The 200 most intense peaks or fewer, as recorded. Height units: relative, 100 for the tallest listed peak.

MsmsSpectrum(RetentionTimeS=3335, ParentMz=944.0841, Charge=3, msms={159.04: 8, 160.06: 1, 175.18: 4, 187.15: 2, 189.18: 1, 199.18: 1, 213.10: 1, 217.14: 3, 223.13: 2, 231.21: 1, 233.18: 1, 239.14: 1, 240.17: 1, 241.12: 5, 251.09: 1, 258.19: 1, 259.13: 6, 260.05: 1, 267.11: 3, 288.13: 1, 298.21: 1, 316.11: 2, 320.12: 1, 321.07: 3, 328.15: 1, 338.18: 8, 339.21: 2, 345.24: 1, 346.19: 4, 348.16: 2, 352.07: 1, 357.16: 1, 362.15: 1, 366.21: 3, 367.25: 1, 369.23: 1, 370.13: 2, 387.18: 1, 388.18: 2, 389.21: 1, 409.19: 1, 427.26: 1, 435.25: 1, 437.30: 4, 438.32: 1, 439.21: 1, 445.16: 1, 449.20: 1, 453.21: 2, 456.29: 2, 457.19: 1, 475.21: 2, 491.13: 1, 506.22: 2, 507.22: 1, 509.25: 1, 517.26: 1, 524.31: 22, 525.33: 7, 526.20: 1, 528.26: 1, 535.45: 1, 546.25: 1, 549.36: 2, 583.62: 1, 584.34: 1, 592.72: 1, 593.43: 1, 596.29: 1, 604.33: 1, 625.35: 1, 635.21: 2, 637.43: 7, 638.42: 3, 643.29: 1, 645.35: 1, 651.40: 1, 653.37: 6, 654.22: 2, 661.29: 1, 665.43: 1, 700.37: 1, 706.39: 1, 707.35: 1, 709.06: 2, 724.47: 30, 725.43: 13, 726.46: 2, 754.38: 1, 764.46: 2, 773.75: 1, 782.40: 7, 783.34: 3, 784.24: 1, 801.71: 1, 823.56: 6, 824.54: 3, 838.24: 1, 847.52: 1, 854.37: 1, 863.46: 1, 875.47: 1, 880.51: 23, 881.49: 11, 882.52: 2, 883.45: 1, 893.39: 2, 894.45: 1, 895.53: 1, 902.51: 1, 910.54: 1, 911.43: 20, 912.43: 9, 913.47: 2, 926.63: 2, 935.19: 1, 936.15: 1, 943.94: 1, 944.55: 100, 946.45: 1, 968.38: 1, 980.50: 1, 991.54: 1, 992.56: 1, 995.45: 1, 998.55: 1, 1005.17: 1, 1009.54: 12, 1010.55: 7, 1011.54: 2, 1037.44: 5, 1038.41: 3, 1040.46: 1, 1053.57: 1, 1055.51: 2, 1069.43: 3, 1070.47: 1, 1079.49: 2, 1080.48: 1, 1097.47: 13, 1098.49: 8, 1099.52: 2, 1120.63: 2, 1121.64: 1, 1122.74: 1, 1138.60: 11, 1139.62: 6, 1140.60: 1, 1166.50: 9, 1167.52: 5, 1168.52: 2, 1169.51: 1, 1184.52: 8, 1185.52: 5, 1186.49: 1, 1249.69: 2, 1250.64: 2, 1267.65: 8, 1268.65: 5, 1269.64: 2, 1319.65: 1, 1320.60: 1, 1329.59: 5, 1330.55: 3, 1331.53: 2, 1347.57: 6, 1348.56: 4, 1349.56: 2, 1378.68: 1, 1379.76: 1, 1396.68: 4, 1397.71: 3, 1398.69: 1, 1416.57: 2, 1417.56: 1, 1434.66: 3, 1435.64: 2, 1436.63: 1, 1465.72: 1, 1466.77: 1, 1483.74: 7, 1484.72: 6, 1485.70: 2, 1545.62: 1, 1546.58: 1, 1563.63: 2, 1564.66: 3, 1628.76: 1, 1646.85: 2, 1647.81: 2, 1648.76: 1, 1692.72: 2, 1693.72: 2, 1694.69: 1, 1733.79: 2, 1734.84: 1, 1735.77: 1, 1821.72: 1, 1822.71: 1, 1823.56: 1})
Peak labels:
ion	m/z
imm(W)	159.04
y1	175.18
a2	239.14
b2	267.11
y2	338.18
b3-H2O	348.16
b3	366.21
b3 isotope	367.25
b4-H2O	435.25
y3	437.30
y3 isotope	438.32
b4	453.21
y4 or b5	524.31
y5	637.43
y5 isotope	638.42
b6	653.37
b6 isotope	654.22
y6-H2O	706.39
y6	724.47
y6 isotope	725.43
y7	823.56
y7 isotope	824.54
y8	880.51
y8 isotope	881.49
b8-H2O	893.39
b8-H2O isotope	894.45
b8 or b15(2+)	911.43
y9-H2O	991.54
y9-H2O isotope	992.56
y9	1009.54
y9 isotope	1010.55
b9-H2O	1079.49
b9-H2O isotope	1080.48
b9 or b19(2+)	1097.47
y10-H2O	1120.63
y10-H2O isotope	1121.64
y10	1138.60
y10 isotope	1139.62
b10-H2O	1166.50
b10-H2O isotope	1167.52
b10	1184.52
b10 isotope	1185.52
y11-H2O	1249.69
y11-H2O isotope	1250.64
y11	1267.65
y11 isotope	1268.65
b11-H2O	1329.59
b11-H2O isotope	1330.55
b11	1347.57
b11 isotope	1348.56
y12	1396.68
y12 isotope	1397.71
b12	1434.66
b12 isotope	1435.64
y13	1483.74
y13 isotope	1484.72
b13	1563.63
b13 isotope	1564.66
y14	1646.85
y14 isotope	1647.81
b14	1692.72
b14 isotope	1693.72
y15	1733.79
y15 isotope	1734.84
b15	1821.72
b15 isotope	1822.71
Best candidate: HEVSAEEEWSYSEEEEGVSISVYR 0.99
Share of listed intensity explained: 53%
Protein: Titin (TTN, Q8WZ42)
Location: 10414-10437
Organism: Homo sapiens
Measured neutral mass: 2829.230 Da
Residues whose order the peaks leave open: H1-E2, A5-E6, E7-W9, I20-S21

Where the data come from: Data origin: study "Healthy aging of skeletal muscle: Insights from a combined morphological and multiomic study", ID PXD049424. The biological material was derived from Homo sapiens. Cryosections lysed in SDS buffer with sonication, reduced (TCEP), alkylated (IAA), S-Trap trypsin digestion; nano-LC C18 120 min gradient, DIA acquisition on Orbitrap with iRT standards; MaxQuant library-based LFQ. Experimental condition: material: skeletal muscle biopsy; clinical group: healthy (no neuromuscular disorder); extract: whole tissue protein lysate, tryptic digest. Proteolytic enzyme: trypsin. Fragmentation by HCD; spectra measured on Orbitrap Fusion Lumos. Fragments were measured at unit resolution, so match them within 0.5 m/z.